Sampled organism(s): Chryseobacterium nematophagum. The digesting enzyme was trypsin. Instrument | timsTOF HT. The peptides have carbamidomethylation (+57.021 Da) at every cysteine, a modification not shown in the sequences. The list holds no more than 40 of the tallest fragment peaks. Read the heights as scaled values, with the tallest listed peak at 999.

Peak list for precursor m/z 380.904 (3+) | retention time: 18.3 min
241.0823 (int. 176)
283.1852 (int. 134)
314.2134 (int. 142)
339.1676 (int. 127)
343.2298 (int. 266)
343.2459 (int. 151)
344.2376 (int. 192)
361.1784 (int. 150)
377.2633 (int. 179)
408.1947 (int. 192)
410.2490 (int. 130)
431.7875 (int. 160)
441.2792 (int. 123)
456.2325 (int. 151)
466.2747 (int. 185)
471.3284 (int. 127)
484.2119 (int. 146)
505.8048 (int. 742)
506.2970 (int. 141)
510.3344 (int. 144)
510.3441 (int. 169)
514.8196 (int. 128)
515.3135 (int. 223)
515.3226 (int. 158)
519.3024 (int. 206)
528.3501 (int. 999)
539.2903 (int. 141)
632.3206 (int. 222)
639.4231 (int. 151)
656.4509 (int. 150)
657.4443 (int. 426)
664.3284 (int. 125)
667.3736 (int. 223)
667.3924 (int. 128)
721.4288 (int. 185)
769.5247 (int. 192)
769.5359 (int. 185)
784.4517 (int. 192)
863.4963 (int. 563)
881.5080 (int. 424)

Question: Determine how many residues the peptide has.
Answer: Length: 10 residues.

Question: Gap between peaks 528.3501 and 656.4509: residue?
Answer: Taking the difference yields 128.1008, in agreement with lysine (K), residue mass 128.0950.

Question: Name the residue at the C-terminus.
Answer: Lysine, i.e. K.

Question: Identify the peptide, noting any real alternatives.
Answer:
1. IEELKGKPVK (very strong, 98%)

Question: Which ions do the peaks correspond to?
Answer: y5+ 528.3501 | y9-NH3++ 505.8048 | y3+ 343.2298 | y7+ 769.5247 | y6-NH3+ 639.4231 | y6+ 656.4509 | y4+ 471.3284 | y8-NH3++ 441.2792

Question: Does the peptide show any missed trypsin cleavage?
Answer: The enzyme failed to cut after K5, giving a count of 1.

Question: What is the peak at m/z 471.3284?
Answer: It is y4+ at m/z 471.3284: the last 4 residues (KPVK), charge 1+.

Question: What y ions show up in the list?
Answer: y3, y4, y5, y6 and y7.

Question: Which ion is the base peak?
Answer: m/z 528.3501, ion y5+, the last 5 residues (GKPVK), charge 1+.